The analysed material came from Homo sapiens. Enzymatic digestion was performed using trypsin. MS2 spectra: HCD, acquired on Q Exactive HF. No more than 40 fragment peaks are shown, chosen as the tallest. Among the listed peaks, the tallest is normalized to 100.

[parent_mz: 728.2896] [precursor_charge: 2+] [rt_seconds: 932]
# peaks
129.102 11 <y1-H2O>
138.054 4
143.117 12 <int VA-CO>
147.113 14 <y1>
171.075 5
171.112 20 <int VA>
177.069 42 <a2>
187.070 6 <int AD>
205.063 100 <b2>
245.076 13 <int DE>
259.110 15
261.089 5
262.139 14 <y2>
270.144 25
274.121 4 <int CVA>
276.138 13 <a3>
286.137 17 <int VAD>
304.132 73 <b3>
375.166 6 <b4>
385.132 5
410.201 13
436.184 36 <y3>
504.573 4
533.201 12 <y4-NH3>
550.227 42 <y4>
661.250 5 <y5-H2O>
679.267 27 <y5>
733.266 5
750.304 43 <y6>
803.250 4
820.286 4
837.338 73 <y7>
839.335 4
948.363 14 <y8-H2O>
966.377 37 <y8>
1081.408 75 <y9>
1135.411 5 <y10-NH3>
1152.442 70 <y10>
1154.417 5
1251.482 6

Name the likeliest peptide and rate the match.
{"TCVADESAENC[+71.0371]DK": "90%"}

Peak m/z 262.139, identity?
Peak at m/z 262.139, assigned y2: the last 2 residues (DK), charge 1+.

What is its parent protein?
Albumin (ALB, P02768), residues 76 to 88.